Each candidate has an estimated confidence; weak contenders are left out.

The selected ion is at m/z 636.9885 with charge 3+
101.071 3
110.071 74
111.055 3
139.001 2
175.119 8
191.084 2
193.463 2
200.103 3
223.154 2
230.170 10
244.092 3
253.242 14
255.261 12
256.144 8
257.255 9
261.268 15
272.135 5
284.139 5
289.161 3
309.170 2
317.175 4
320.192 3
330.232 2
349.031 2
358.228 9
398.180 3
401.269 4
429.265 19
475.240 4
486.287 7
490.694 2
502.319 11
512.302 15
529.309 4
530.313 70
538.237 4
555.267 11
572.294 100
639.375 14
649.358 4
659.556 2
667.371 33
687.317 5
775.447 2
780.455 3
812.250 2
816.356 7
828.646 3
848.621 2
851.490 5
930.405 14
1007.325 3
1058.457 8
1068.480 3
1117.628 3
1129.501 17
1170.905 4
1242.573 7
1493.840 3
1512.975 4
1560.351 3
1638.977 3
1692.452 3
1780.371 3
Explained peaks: y1 +R 175.119, y2 +N 289.161, y3 +W 475.240, y4 +P 572.294, y5 +D 687.317, y6 +E 816.356, y7 +N 930.405, y8 +Q 1058.457, y9 +A 1129.501, y10 +L 1242.573, b1 +[+229.1629]-Q 358.228, b2 +A 429.265, b3 +T 530.313, b4 +H 667.371, b5 +L 780.455, b6 +A 851.490, y2-NH3 272.135, y4-NH3 555.267, b3-H2O 512.302, b4-H2O 649.358, a1 330.232, a2 401.269, a3 502.319, a4 639.375, AQ internal 200.103, NE internal 244.092, PW-CO internal 256.144, PW internal 284.139, PWN internal 398.180, immonium Q 101.071, immonium H 110.071, whole tag 230.170
Possible identities:
- [+229.1629]-QATHLAQNEDPWNR (near certain)
Elemental formula: C79[13C]4H126N25[15N]O26 | Precursor error: -0.2 ppm | Explained intensity: 79% | Bonds covered: 13 of 13 | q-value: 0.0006 | Neutral mass: 1907.944 Da | Order not shown by the fragments: none

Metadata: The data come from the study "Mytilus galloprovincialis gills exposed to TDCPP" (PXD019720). Sample species: Mytilus galloprovincialis. The peptides result from digestion with trypsin. Spectra from LTQ Orbitrap Elite.